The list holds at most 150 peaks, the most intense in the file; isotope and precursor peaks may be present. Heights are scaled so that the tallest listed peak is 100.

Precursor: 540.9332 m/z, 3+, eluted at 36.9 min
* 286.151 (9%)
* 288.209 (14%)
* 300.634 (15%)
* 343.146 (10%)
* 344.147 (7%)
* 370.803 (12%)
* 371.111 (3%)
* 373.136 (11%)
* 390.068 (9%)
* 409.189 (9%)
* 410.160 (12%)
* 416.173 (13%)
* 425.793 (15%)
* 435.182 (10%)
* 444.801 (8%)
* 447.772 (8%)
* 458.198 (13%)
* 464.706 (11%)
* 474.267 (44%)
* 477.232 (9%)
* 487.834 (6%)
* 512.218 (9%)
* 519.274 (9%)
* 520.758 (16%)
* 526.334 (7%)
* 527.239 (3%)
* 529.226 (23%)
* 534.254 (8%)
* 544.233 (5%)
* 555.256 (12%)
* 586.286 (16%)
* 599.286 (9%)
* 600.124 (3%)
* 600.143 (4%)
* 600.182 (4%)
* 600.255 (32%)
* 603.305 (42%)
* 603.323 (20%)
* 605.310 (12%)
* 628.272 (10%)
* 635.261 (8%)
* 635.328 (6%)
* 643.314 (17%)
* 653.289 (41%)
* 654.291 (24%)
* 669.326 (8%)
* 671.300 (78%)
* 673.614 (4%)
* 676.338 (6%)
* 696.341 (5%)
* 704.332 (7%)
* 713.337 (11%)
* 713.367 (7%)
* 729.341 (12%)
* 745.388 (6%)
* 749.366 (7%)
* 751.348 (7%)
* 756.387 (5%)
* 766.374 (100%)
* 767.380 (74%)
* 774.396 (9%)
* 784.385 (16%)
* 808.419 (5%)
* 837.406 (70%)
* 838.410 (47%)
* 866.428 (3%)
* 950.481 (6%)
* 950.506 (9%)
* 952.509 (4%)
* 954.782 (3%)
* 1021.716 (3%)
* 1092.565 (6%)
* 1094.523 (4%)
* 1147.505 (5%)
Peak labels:
y6: 766.374
b8: 671.300
y6 iso1: 767.380
y7: 837.406
y7 iso1: 838.410
y4: 474.267
y5: 603.305
b8-H2O: 653.289
b7: 600.255
b8-H2O iso1: 654.291
b6: 529.226
y5-NH3: 586.286
b9: 784.385
y2-H2O: 286.151
y8: 950.506
int LAYE: 477.232
y10: 1092.565
a9: 756.387
Rank 1: PTGSDAAALAYEAVER
How sure: fairly confident
Mods: none; Calculated mass: 1619.7791 Da; Precursor error: -0.8 ppm; Bonds covered: 7 of 15; Protein match: Signal recognition particle receptor FtsY (ftsY, A0A0H3CEE0); Location: 171-186; Taxon: Caulobacter vibrioides; Observed mass: 1619.778 Da

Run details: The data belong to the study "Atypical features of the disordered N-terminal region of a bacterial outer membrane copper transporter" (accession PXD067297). The sample derives from Caulobacter vibrioides NA1000. The sample: strain: NA1000; medium: PYE. Proteolysis was carried out with trypsin. Tandem mass spectra were obtained on timsTOF Pro.